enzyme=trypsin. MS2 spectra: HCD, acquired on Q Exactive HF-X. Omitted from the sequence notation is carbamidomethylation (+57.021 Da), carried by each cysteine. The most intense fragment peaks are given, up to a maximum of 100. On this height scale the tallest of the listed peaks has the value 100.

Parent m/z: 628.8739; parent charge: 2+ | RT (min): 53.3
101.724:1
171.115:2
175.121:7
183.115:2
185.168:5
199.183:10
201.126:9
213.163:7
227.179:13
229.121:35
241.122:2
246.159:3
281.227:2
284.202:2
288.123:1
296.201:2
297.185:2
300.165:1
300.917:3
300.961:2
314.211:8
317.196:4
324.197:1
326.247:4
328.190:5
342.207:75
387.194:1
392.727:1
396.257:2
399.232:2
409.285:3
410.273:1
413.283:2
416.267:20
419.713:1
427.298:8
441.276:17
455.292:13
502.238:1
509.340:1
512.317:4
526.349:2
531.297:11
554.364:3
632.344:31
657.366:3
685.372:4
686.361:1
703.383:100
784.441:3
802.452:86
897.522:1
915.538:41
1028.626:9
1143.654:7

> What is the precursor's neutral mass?
1255.733 Da, calculated as (m/z − 1.00728) × 2.

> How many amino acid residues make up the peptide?
12 amino acid residues.

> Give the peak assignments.
ion	m/z
y1 +R	175.12
y2 +A	246.16
y3 +A	317.20
y4 +V	416.27
y5 +D	531.30
y6 +T	632.34
y7 +A	703.38
y8 +V	802.45
y9 +L	915.54
y10 +I	1028.63
y11 +D	1143.65
b2 +ID	229.12
b3 +I	342.21
b4 +L	455.29
b5 +V	554.36
y7-H2O	685.37
y7-NH3	686.36
y8-H2O	784.44
y8-H2O^2	392.73
y9-H2O	897.52
b3-H2O	324.20
a2	201.13
a3	314.21
a4	427.30
internal VA	171.12
internal LV-CO	185.17
internal IL-CO	199.18
internal LV	213.16
internal IL	227.18
internal LVA	284.20
internal ATD	288.12
internal ILV	326.25
internal VATD	387.19
internal DILV	441.28

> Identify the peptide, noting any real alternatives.
IDILVATDVAAR
Estimated probability: 0.99